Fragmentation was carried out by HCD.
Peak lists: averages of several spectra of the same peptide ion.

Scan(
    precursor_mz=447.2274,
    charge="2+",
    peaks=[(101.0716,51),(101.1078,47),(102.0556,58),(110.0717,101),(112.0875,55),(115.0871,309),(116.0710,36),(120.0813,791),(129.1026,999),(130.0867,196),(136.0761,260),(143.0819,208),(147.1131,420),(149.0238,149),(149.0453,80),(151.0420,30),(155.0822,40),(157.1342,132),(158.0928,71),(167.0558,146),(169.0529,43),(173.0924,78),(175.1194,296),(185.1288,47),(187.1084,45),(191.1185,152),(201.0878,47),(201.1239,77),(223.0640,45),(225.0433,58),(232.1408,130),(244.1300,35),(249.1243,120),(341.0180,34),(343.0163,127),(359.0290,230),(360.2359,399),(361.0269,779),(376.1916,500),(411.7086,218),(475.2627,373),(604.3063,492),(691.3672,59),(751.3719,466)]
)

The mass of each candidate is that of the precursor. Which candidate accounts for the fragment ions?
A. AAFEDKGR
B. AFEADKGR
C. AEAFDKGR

AAFEDKGR, choice A.

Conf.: high
Fragment matches: 101.1078 [Imm-K], 102.0556 [Imm-E], 112.0875 [Imm-R-NH3], 115.0871 [a2], 120.0813 [Imm-F], 143.0819 [b2], 158.0928 [y1-NH3], 175.1194 [y1], 232.1408 [y2], 244.1300 [DK internal], 360.2359 [y3], 376.1916 [y6 2+], 411.7086 [y7 2+], 475.2627 [y4], 604.3063 [y5], 751.3719 [y6]